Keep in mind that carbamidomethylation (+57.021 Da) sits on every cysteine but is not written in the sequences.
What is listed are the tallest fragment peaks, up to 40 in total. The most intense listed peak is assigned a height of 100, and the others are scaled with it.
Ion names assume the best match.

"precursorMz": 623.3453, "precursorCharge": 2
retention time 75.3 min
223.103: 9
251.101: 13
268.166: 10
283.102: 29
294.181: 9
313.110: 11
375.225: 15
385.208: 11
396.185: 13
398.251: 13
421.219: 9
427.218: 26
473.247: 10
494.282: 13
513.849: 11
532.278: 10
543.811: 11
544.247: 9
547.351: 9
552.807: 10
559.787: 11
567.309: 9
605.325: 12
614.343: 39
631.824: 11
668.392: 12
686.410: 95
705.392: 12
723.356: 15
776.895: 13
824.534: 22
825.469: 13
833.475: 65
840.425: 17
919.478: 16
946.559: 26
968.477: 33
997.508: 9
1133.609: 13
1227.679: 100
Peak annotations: 283.102 is b4-NH3 | 375.225 is y3 | 396.185 is b5-NH3 | 427.218 is int(PTID) | 614.343 is p-H2O(2+) | 668.392 is y6-H2O | 686.410 is y6 | 833.475 is y7 | 946.559 is y8 | 968.477 is b10-H2O
Putative IDs: {"QGGGLFPTIDIK": "fairly high"}
Theoretical neutral mass: 1244.6765 Da
Precursor mass error: -0.4 ppm
Matched intensity: 44%
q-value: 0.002
Protein: TonB-dependent transporter Oar-like beta-barrel domain-containing protein (Fjoh_3841, A5FD66)
Residues: 454-465
Protein's organism: Flavobacterium johnsoniae
Observed mass: 1244.676 Da
Stretches of unproven order: Q1-G4, P7-I9, D10-K12

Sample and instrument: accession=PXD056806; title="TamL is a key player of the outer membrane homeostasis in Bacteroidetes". Source organism: Flavobacterium johnsoniae. Experimental condition: medium: CYE medium. Proteolysis was carried out with trypsin. The measurements were made on timsTOF Pro.